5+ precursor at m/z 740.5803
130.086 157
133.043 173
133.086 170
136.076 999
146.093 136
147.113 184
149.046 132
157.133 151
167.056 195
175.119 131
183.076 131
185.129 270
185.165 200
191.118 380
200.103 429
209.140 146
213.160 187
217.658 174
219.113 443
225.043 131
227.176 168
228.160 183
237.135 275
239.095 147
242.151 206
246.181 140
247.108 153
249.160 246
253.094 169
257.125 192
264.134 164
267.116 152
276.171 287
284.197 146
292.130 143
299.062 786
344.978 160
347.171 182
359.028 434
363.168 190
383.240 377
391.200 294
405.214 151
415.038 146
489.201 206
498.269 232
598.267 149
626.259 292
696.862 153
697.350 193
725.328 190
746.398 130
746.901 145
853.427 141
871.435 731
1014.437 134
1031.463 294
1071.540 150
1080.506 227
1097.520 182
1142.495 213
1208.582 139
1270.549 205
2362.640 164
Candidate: FKDLGEENFKALVLIAFAQYLQQC[+57.0215]PFEDHVK with an M+1 precursor
Reliability: very likely, 85%
Other candidates: something unlisted [long shot, 15%]
PTMs: carbamidomethylation on C24
Molecular formula: C172H257N41O48S
Matched intensity: 46%
Cleavages seen: 12 of 30
Species: Homo sapiens
Observed mass: 3697.865 Da (M+1 peak)
Stretches of unproven order: F1-K2, L4-F9, A11-L12, L14-Q23, P25-E27
Fragment assignments:
  130.086 y1-17
  133.043 imm. C(cam)
  136.076 imm. Y
  147.113 y1
  246.181 y2
  276.171 b2
  284.197 internal ALV
  347.171 internal FAQ
  363.168 internal AQY
  383.240 y3
  391.200 b3
  405.214 internal QYL
  489.201 internal PFED
  498.269 y4
  626.259 internal PFEDH
  696.862 b12^2
  725.328 internal PFEDHV
  746.398 b13^2
  746.901 b13^2 iso1
  853.427 y7-18
  871.435 y7
  1014.437 y8-17
  1031.463 y8
  1080.506 b9
  1142.495 y9-17
  1208.582 b10
  1270.549 y10-17

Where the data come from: The sample was taken from Homo sapiens. Experimental condition: material: aqueous humor; method: label-free shotgun LC-MS/MS, Q Exactive. Cleavage enzyme: trypsin. Fragmented by HCD.